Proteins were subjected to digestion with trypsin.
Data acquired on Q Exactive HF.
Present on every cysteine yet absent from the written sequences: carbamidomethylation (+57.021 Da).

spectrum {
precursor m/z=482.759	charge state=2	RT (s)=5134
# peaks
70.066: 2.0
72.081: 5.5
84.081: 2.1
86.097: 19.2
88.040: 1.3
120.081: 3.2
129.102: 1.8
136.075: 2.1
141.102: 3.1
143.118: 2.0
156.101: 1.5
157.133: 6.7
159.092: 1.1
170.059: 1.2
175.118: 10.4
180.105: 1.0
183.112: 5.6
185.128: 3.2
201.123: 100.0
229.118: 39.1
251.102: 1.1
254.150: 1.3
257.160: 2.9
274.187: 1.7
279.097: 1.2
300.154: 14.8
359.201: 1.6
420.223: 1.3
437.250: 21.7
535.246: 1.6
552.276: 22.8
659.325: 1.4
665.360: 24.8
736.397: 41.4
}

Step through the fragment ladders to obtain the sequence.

In neutral form, the 2+ precursor at m/z 482.759 has a mass of 963.503 Da.

Starting from water plus a proton (19.018), the y series reads from the C-terminus:
y1 175.118: +156.100 = R
y2 274.187: +99.069 = V
y3 437.250: +163.063 = Y
y4 552.276: +115.026 = D
y5 665.360: +113.084 = L/I
y6 736.397: +71.037 = A
Interval from the last y ion to the full peptide (MH+): 228.11 = possibly D + L/I, or E + V (order not shown)

b ladder, read from the N-terminal end, beginning with a proton (1.007):
b2 229.118: +228.111 = possibly D + L/I, or E + V, or M + P (order not shown)
b3 300.154: +71.036 = A

These singly charged ions give only part of the sequence: [228.111]ALDYVR. L is written for L/I.

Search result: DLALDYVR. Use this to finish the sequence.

228.111 = DL (calculated 228.111)
Peptide mass: 963.503 Da (calculated).

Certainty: 99%
Fragment matches: {"y1 +R": 175.118, "y2 +V": 274.187, "y3 +Y": 437.250, "y4 +D": 552.276, "y5 +L": 665.360, "y6 +A": 736.397, "b2 +DL": 229.118, "b3 +A": 300.154, "y2-NH3": 257.160, "y3-NH3": 420.223, "y4-NH3": 535.246, "a1": 88.040, "a2": 201.123, "internal LA-CO": 157.133, "internal LA": 185.128, "internal DY-CO": 251.102, "internal DY": 279.097, "imm V": 72.081, "imm L/I": 86.097, "imm Y": 136.075}